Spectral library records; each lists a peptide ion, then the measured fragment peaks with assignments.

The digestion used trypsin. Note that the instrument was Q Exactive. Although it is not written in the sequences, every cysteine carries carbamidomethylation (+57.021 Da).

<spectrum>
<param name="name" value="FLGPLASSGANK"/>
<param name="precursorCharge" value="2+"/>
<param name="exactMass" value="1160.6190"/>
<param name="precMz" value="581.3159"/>
<productMz>84.081 86.097 92.277 101.071 120.081 127.086 129.102 136.075 143.118 147.112 155.081 171.112 173.127 183.148 187.144 200.139 211.144 215.139 226.119 233.165 240.170 261.158 268.166 318.180 422.728 451.240 451.741 476.247 513.272 563.278 634.313 747.394 844.453 901.472</productMz>
<I>4 55 4 3 93 12 13 3 3 5 32 3 3 4 4 4 11 3 5 100 3 30 14 3 14 3 3 5 4 28 40 19 13 63</I>
<ion>"immonium K-17" "immonium L/I" "" "" "immonium F" "internal GP-28" "y1-18" "" "internal LG-28" "y1" "internal GP" "internal LG" "" "internal PL-28" "" "" "internal PL" "" "" "a2" "" "b2" "internal LGP" "b3" "y9^2+" "y10^2+" "" "y5" "" "y6" "y7" "y8" "y9" "b10"</ion>
</spectrum>
Conf.: 99%

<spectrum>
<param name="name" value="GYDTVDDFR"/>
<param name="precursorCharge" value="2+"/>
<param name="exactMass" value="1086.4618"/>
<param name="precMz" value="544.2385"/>
<productMz>158.093 169.134 171.077 171.113 173.129 175.119 183.113 188.103 189.088 193.098 197.129 201.123 201.818 207.114 215.141 217.082 221.093 228.133 242.149 264.138 279.099 298.138 305.162 322.188 330.130 336.119 391.166 419.156 437.163 437.219 552.242 618.313 646.348 651.316 752.359 849.380 858.451 867.385</productMz>
<I>2 2 1 3 3 12 2 1 5 100 1 3 1 2 2 8 22 2 2 2 3 2 2 73 2 7 2 2 2 13 21 2 2 19 29 13 3 37</I>
<ion>"y1-17" "" "" "" "internal TV-28" "y1" "internal TV-18" "" "internal DT-28" "a2" "" "internal TV" "" "" "" "internal DT" "b2" "" "" "" "internal YD" "" "y2-17" "y2" "internal VDD" "b3" "" "b4-18" "b4" "y3" "y4" "" "" "y5" "y6" "y7-18" "" "y7"</ion>
</spectrum>
Conf.: 99%